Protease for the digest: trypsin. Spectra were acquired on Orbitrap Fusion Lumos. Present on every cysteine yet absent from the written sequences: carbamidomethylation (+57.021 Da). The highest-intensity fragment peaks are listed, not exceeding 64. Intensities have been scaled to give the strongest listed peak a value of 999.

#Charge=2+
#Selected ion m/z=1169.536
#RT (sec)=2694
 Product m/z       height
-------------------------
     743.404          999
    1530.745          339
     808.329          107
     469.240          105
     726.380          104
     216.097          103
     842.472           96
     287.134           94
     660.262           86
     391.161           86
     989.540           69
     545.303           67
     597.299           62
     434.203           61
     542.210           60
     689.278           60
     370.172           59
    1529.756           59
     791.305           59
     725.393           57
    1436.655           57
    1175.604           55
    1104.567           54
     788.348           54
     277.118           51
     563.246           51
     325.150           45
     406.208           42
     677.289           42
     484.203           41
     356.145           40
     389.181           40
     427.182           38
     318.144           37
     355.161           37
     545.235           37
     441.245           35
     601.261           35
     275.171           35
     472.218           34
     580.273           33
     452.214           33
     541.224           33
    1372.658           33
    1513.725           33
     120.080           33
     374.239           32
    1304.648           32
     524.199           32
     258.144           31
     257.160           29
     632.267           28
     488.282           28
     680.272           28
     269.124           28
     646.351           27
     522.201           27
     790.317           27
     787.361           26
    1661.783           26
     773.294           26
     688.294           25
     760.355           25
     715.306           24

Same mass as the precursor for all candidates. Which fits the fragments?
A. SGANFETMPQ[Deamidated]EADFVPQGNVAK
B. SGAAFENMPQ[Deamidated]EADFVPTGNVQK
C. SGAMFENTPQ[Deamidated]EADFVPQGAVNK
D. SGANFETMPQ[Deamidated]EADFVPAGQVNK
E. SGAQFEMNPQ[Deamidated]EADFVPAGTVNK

Chosen: B (SGAAFENMPQ[Deamidated]EADFVPTGNVQK). Number of matched b and y ions: 2 for A, 19 for B, 2 for C, 3 for D and 1 for E.

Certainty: fairly high
Fragment annotation:
immonium F 120.080
b3 216.097
y2-H2O 257.160
y2-NH3 258.144
b4-H2O 269.124
y2 275.171
int FE 277.118
b4 287.134
int PQ[Deamidated]E 356.145
int PTGN 370.172
y3 374.239
int FEN 391.161
a5 406.208
int PQ[Deamidated]EA 427.182
b5 434.203
int PTGNV 469.240
y4 488.282
int FENM 522.201
int PQ[Deamidated]EAD 542.210
b6-H2O 545.235
y5 545.303
b6 563.246
int PTGNVQ 597.299
y6 646.351
b7-NH3 660.262
b7 677.289
int PQ[Deamidated]EADF 689.278
y7-H2O 725.393
y7-NH3 726.380
y7 743.404
b8-H2O 790.317
b8-NH3 791.305
b8 808.329
y8 842.472
y9 989.540
y10 1104.567
y11 1175.604
y12 1304.648
y14-NH3 1513.725
y14 1530.745
y15 1661.783